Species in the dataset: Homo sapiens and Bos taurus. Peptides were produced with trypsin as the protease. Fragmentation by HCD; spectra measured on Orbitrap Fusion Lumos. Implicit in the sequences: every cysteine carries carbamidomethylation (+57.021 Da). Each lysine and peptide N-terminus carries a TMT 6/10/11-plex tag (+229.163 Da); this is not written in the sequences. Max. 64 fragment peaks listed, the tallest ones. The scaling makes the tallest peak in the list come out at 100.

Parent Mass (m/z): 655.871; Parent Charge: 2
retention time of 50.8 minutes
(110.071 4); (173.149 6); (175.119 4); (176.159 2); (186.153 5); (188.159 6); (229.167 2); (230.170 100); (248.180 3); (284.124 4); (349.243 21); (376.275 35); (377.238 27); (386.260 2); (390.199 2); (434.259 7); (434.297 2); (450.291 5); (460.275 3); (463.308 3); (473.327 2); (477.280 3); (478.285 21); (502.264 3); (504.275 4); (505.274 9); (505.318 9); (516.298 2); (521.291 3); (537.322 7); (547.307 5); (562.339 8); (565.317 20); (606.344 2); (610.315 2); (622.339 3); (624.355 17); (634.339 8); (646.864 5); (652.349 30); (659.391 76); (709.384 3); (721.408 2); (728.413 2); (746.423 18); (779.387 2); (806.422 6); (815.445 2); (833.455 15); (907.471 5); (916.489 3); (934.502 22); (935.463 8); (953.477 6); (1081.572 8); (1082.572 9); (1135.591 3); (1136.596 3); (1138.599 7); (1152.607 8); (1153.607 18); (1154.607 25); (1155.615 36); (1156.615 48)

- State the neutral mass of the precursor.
  1309.727 Da, from (m/z − 1.00728) × 2.

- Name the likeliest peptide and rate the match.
  FTSSPGEK (confidence 0.99)

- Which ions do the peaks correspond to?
  m/z 230.17: cleaved tag
m/z 284.12: internal-PGE
m/z 349.24: a1
m/z 376.28: y1
m/z 377.24: b1
m/z 450.29: a2
m/z 460.28: b2-H2O
m/z 478.29: b2
m/z 505.32: y2
m/z 537.32: a3
m/z 547.31: b3-H2O
m/z 562.34: y3
m/z 565.32: b3
m/z 624.36: a4
m/z 634.34: b4-H2O
m/z 646.86: precursor-H2O(2+)
m/z 652.35: b4
m/z 659.39: y4
m/z 728.41: y5-H2O
m/z 746.42: y5
m/z 806.42: b6
m/z 815.45: y6-H2O
m/z 833.46: y6
m/z 907.47: a7
m/z 916.49: y7-H2O
m/z 934.50: y7
m/z 935.46: b7

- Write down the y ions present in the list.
  y1, y2, y3, y4, y5, y6 and y7.